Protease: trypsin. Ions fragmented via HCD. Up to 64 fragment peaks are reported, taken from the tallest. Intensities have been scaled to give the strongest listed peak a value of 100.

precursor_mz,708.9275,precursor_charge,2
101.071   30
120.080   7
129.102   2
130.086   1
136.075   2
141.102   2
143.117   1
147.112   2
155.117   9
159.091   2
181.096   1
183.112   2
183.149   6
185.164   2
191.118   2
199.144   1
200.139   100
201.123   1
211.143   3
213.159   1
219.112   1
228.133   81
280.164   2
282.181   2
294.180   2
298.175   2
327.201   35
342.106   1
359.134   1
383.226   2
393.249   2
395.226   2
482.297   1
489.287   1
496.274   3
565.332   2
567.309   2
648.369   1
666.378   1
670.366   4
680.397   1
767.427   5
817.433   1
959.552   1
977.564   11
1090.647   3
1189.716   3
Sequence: [+57.0215]-AVVLPISLATTFK
Probability correct: 70%
Marked peaks: {"a1": 101.071, "Imm-F": 120.080, "y1-H2O": 129.102, "y1-NH3": 130.086, "y1": 147.112, "int(IS-H2O)": 183.112, "int(LP-CO)": 183.149, "int(VL-CO)": 185.164, "int(VV)": 199.144, "a2": 200.139, "int(IS)": 201.123, "int(LP)": 211.143, "int(VL)": 213.159, "b2": 228.133, "int(PIS-H2O)": 280.164, "y2": 294.180, "int(PIS)": 298.175, "b3": 327.201, "y3": 395.226, "int(PISLA)": 482.297, "y9^2": 489.287, "y4": 496.274, "y5": 567.309, "y6": 680.397, "y7": 767.427, "y9-H2O": 959.552, "y9": 977.564, "y10": 1090.647, "y11": 1189.716}